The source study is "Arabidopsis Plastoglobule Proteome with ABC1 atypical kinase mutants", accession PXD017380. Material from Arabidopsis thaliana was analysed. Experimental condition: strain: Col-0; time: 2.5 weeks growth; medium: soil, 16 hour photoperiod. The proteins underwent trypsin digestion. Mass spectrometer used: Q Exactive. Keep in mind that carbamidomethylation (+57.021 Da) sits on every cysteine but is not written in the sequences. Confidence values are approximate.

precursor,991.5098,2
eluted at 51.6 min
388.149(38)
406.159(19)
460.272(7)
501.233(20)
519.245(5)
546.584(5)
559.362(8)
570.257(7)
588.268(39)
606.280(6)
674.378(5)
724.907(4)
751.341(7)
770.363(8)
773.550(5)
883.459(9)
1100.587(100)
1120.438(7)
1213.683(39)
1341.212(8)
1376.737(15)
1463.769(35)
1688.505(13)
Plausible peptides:
- [Formyl]-FETLSYLPDLTDVELAK [speculative, 30%]
- FET[Formyl]LSYLPDLTDVELAK [speculative, 5%]
- another sequence or form [fair, 65%]
Interpreted peaks (best match):
388.149 b3-H2O
406.159 b3
460.272 y4
501.233 b4-H2O
519.245 b4
588.268 b5-H2O
606.280 b5
674.378 y6
751.341 b6-H2O
1100.587 y10
1213.683 y11
1376.737 y12
1463.769 y13